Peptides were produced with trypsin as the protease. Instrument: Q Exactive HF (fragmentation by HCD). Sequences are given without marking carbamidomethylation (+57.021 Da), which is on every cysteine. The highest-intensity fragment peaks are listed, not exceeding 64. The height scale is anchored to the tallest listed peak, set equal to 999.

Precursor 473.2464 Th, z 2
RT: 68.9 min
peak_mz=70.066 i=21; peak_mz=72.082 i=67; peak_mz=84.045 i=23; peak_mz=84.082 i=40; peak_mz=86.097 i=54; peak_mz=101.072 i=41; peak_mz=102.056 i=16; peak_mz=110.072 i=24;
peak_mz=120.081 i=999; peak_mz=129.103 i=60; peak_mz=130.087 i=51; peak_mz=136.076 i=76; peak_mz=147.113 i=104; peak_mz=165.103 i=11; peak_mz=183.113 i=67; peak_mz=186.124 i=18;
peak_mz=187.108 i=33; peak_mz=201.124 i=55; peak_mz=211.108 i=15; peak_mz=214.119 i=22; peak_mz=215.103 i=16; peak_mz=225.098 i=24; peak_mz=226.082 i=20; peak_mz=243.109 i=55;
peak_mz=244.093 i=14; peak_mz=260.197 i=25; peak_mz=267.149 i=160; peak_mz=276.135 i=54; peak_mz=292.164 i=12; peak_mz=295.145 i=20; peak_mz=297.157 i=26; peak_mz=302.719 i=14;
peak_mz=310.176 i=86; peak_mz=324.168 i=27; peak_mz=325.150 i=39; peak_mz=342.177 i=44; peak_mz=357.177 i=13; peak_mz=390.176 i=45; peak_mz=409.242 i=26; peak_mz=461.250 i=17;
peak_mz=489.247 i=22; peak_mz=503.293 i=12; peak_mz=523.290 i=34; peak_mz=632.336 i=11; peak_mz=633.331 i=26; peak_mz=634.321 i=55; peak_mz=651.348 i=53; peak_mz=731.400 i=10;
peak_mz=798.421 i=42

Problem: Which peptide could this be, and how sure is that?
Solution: FFQNVYK (confidence 99%)

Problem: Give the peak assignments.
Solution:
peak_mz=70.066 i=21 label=unknown; peak_mz=72.082 i=67 label=Imm-V; peak_mz=84.045 i=23 label=Imm-Q-NH3; peak_mz=84.082 i=40 label=Imm-K-NH3; peak_mz=86.097 i=54 label=unknown; peak_mz=101.072 i=41 label=Imm-Q; peak_mz=102.056 i=16 label=unknown; peak_mz=110.072 i=24 label=unknown;
peak_mz=120.081 i=999 label=Imm-F; peak_mz=129.103 i=60 label=y1-H2O; peak_mz=130.087 i=51 label=y1-NH3; peak_mz=136.076 i=76 label=Imm-Y; peak_mz=147.113 i=104 label=y1; peak_mz=165.103 i=11 label=unknown; peak_mz=183.113 i=67 label=unknown; peak_mz=186.124 i=18 label=int NV-CO;
peak_mz=187.108 i=33 label=unknown; peak_mz=201.124 i=55 label=unknown; peak_mz=211.108 i=15 label=unknown; peak_mz=214.119 i=22 label=int NV; peak_mz=215.103 i=16 label=unknown; peak_mz=225.098 i=24 label=unknown; peak_mz=226.082 i=20 label=unknown; peak_mz=243.109 i=55 label=int QN;
peak_mz=244.093 i=14 label=unknown; peak_mz=260.197 i=25 label=unknown; peak_mz=267.149 i=160 label=a2; peak_mz=276.135 i=54 label=int FQ; peak_mz=292.164 i=12 label=y2-H2O; peak_mz=295.145 i=20 label=b2; peak_mz=297.157 i=26 label=unknown; peak_mz=302.719 i=14 label=unknown;
peak_mz=310.176 i=86 label=y2; peak_mz=324.168 i=27 label=unknown; peak_mz=325.150 i=39 label=unknown; peak_mz=342.177 i=44 label=int QNV; peak_mz=357.177 i=13 label=unknown; peak_mz=390.176 i=45 label=int FQN; peak_mz=409.242 i=26 label=y3; peak_mz=461.250 i=17 label=unknown;
peak_mz=489.247 i=22 label=int FQNV; peak_mz=503.293 i=12 label=unknown; peak_mz=523.290 i=34 label=y4; peak_mz=632.336 i=11 label=unknown; peak_mz=633.331 i=26 label=unknown; peak_mz=634.321 i=55 label=y5-NH3; peak_mz=651.348 i=53 label=y5; peak_mz=731.400 i=10 label=unknown;
peak_mz=798.421 i=42 label=y6

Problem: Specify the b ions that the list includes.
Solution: b2.